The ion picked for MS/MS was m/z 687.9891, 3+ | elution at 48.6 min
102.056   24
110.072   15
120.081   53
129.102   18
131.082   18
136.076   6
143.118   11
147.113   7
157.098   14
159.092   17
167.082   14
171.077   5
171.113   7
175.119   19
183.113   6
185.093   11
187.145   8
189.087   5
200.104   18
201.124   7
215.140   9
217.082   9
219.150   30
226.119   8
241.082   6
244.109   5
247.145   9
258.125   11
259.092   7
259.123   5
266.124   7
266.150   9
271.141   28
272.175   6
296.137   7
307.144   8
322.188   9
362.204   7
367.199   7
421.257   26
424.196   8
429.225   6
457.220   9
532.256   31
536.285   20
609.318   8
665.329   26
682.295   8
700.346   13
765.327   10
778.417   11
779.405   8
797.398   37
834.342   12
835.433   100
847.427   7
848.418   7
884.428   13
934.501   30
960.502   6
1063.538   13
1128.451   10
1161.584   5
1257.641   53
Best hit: GTHQSGNTSEEVGLEDVFR 99%
PTMs: none
Theoretical neutral mass: 2060.9399 Da
Precursor error: +2.7 ppm
Intensity explained: 56%
Backbone bonds with an ion: 12 of 18
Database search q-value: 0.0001
Source protein: DNA-directed RNA polymerase subunit beta (rpoB, A0AA87NM94)
Residues: 40-58
Peak labels: 102.06 is imm E, 110.07 is imm H, 120.08 is imm F, 129.10 is internal-VG-CO, 131.08 is a2, 143.12 is internal-GL-CO, 157.10 is internal-VG, 171.08 is internal-TS-H2O, 171.11 is internal-GL, 175.12 is y1, 189.09 is internal-TS, 217.08 is internal-SE, 219.15 is internal-VF-CO, 241.08 is internal-EE-H2O, 247.15 is internal-VF, 259.09 is internal-EE, 266.12 is internal-HQ, 296.14 is b3, 322.19 is y2, 421.26 is y3, 424.20 is b4, 536.29 is y4, 665.33 is y5, 682.30 is b7, 765.33 is b8-H2O, 778.42 is y6, 835.43 is y7, 934.50 is y8, 1063.54 is y9, 1128.45 is b11

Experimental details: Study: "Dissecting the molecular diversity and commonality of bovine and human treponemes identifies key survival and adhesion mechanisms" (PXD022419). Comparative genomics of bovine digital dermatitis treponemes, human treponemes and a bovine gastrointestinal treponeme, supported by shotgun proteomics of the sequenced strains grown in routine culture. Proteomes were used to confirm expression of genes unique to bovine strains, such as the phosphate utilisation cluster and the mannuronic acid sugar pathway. Conditions of this sample: organism: Treponema sp. T19; material: cell pellet. Digest: trypsin. Acquisition was done on Q Exactive.